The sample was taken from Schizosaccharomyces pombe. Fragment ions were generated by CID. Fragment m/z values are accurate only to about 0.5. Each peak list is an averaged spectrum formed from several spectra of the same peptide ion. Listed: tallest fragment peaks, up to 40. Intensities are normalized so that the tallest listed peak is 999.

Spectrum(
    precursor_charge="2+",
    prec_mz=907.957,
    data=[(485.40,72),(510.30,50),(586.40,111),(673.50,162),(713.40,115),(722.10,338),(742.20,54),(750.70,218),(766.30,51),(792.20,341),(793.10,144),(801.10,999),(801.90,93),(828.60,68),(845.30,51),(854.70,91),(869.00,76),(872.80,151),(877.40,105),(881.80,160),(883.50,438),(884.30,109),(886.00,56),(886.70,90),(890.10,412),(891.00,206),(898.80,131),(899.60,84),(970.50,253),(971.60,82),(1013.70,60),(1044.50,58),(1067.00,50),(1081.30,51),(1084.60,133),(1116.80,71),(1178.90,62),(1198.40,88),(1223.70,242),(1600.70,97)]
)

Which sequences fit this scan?
- TITGPFNNSPLSTYFR 0.99

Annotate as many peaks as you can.
485.40 y3 | 586.40 y4 | 883.50 y7 | 970.50 y8 | 1084.60 y9 | 1198.40 y10 | 722.10 y12^2 | 750.70 y13^2 | 1600.70 y14 | 801.10 y14^2 | 845.30 b8 | 792.20 y14-H2O^2 | 713.40 b7-H2O | 828.60 b8-NH3 | 673.50 y5 or y11^2 | 898.80 p-H2O^2 | 971.60 y8 M+1

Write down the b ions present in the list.
b8.

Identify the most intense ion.
mz=801.10; ion=y14^2; description=the last 14 residues (TGPFNNSPLSTYFR), charge 2+

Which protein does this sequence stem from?
Protein hir1 (hip1, P87314), residues 213 to 228.